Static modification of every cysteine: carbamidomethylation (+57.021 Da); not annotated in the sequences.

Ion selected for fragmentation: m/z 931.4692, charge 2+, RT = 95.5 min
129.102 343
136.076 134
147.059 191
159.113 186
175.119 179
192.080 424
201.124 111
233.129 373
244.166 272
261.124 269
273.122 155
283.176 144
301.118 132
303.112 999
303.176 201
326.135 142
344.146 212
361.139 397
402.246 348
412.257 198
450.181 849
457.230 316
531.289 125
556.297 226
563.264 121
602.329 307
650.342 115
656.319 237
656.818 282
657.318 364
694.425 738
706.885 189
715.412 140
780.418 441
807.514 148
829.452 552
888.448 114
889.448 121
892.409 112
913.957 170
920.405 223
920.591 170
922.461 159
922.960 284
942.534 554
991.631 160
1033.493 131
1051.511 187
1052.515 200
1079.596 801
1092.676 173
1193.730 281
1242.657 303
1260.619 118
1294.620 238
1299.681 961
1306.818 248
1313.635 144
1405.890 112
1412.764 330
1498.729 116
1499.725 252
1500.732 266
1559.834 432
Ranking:
1. [Carbamyl]-MQFLGYHLNIAEVGAR | 80%
Labelled peaks:
b(2): 303.112
y(12): 1299.681
b(3): 450.181
y(10): 1079.596
y(9): 942.534
y(8): 829.452
y(14)^2: 780.418
y(14): 1559.834
y(4): 402.246
y(13): 1412.764
y(6): 602.329
y(11): 1242.657
precursor-17^2: 922.960
b(7): 920.405
y(3): 303.176
internal LNIA: 412.257
a(1): 147.059
y(13)^2: 706.885
y(1): 175.119
precursor-18^2: 922.461
b(11)-18: 1313.635
y(7): 715.412
imm. Y: 136.076
b(8): 1033.493
y(5): 531.289
b(4): 563.264
b(10): 1260.619
y(12)^2: 650.342
a(7): 892.409

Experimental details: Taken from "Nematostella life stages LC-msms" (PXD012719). The sample comes from Nematostella vectensis. Digest: trypsin. Fragment spectra were generated by HCD and measured on Q Exactive.